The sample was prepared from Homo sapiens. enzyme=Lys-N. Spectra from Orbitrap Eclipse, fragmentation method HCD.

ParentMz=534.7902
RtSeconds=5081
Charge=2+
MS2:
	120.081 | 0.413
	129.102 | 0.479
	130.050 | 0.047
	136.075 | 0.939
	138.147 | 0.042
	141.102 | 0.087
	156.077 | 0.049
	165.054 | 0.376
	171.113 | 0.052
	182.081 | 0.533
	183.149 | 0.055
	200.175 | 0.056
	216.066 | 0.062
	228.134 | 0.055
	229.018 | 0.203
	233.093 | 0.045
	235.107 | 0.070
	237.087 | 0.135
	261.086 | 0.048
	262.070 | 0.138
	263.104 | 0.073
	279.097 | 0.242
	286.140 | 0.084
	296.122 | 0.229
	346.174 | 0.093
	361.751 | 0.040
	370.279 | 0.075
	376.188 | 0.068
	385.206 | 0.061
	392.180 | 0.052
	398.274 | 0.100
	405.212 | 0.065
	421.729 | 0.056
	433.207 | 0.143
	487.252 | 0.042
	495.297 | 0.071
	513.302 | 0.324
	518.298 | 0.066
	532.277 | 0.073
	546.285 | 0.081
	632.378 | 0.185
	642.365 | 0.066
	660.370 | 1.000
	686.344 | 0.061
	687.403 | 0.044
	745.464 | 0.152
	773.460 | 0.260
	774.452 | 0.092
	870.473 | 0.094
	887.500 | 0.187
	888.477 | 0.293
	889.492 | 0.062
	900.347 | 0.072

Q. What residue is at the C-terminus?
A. Tyrosine (Y).

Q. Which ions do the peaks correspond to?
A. 182.081: y1 +Y, 296.122: y2 +N, 398.274: b4, 513.302: b5 +D, 660.370: b6 +F, 773.460: b7 +L, 887.500: b8 +N, 279.097: y2-NH3, 392.180: y3-NH3, 495.297: b5-H2O, 642.365: b6-H2O, 870.473: b8-NH3, 200.175: a2, 370.279: a4, 632.378: a6, 745.464: a7, 171.113: int GI, 228.134: int LN, 235.107: int DF-CO, 263.104: int DF, 286.140: int GID, 376.188: int IDF, 385.206: int VGID, 433.207: int GIDF, 120.081: imm. F, 136.075: imm. Y

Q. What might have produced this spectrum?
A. KVGIDFLNY
Certainty: 99%

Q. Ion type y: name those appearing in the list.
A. y1 and y2.

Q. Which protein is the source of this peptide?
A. Heat shock 70 kDa protein 12A (HSPA12A, O43301), residues 667 to 675.

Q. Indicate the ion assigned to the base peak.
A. It is b6 at m/z 660.370: the first 6 residues (KVGIDF), charge 1+.

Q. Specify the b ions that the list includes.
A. b4, b5, b6, b7 and b8.